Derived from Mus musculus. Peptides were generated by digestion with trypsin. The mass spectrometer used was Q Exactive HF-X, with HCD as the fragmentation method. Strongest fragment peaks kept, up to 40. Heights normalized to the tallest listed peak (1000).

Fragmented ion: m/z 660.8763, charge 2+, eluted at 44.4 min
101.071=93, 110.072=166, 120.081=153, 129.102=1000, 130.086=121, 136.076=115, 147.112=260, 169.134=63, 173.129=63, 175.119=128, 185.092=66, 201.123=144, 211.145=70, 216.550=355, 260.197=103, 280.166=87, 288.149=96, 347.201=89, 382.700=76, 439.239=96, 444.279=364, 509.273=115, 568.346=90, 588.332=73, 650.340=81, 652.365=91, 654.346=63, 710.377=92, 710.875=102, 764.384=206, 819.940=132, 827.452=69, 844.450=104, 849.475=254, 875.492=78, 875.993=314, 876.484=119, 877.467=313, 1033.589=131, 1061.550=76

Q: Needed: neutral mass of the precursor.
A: 1319.738 Da = 2 × (m/z − 1.00728).

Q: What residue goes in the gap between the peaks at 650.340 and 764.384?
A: The step is 114.044; asparagine (N) has residue mass 114.043 and matches it.

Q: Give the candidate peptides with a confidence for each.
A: RMPPPANLPSLK (99%)

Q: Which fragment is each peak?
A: {"y1-H2O": 129.102, "y1-NH3": 130.086, "y1": 147.112, "y2": 260.197, "b2": 288.149, "b7++": 382.700, "b8++": 439.239, "y4": 444.279, "b6": 650.340, "precursor-NH3++": 652.365, "b7": 764.384, "a8": 849.475, "b8": 877.467, "y10": 1033.589, "b10": 1061.550}